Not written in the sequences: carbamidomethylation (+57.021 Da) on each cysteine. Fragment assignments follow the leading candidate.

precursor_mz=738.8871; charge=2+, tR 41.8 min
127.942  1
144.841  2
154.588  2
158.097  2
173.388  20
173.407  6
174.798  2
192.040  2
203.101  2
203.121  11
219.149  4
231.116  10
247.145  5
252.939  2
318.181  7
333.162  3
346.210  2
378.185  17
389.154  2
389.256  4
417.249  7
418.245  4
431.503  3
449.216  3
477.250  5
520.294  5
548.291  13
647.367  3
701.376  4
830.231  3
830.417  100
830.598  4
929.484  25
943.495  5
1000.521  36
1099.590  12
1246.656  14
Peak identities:
- 203.121: a2
- 219.149: int VF-CO
- 231.116: b2
- 247.145: int VF
- 318.181: int FVA
- 346.210: int VFV
- 378.185: b3
- 417.249: int VFVA
- 418.245: y4
- 477.250: b4
- 520.294: a5
- 548.291: b5
- 830.417: y7
- 929.484: y8
- 1000.521: y9
- 1099.590: y10
- 1246.656: y11
Interpretation: MVFVAVPWEATAR
Assignment confidence: 0.99
Other contenders: none
Modifications: none
Chemical formula: C69H105N17O17S
Error: +0.1 ppm
Cleavages seen: 6 of 12
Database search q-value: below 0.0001
Protein match: NADP oxidoreductase coenzyme F420-dependent (FEAC_02600, A0A0D8FX97)
Position in protein: 68-80
Specificity: one end was not made by the enzyme
Residues whose order the peaks leave open: M1-V2, P7-E9, A10-R13

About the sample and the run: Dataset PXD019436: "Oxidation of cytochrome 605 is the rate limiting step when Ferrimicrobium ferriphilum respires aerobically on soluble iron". The analysed material came from Ferrimicrobium acidiphilum DSM 19497. Sample details: run type: fraction series; strain: DSM 19497; material: cells; fraction: basic reverse phase fraction 04. Protein digestion was performed with trypsin. Fragmentation: HCD; instrument: Orbitrap Fusion.